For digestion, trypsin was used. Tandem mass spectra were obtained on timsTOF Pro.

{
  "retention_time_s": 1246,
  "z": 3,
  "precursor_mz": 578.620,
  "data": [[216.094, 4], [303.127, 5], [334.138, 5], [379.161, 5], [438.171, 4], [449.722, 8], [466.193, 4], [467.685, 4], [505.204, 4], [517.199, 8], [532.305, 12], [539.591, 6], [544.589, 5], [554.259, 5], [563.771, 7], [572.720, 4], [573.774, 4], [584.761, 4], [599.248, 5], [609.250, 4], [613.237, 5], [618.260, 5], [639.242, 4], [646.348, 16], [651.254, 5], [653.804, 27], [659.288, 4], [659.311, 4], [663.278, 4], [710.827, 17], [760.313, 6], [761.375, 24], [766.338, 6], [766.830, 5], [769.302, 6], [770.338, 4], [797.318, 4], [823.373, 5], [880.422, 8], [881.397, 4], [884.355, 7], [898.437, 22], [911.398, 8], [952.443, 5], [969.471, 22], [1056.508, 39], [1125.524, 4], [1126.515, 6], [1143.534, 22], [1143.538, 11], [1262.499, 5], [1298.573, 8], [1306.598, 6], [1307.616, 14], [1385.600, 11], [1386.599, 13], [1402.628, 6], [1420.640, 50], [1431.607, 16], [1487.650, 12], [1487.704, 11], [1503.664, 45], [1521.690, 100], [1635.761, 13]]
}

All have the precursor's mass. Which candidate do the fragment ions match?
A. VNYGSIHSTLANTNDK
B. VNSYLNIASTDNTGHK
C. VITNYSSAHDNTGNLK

Answer: C (VITNYSSAHDNTGNLK).

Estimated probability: 99%
Annotated peaks: 532.305 y5 | 646.348 y6 | 761.375 y7 | 898.437 y8 | 449.722 y8++ | 969.471 y9 | 1056.508 y10 | 1143.538 y11 | 1306.598 y12 | 653.804 y12++ | 1420.640 y13 | 710.827 y13++ | 1521.690 y14 | 880.422 y8-H2O | 952.443 y9-NH3 | 1125.524 y11-H2O | 1126.515 y11-NH3 | 1402.628 y13-H2O | 1503.664 y14-H2O | 379.161 internal-TNY | 438.171 internal-AHDN | 466.193 internal-TNYS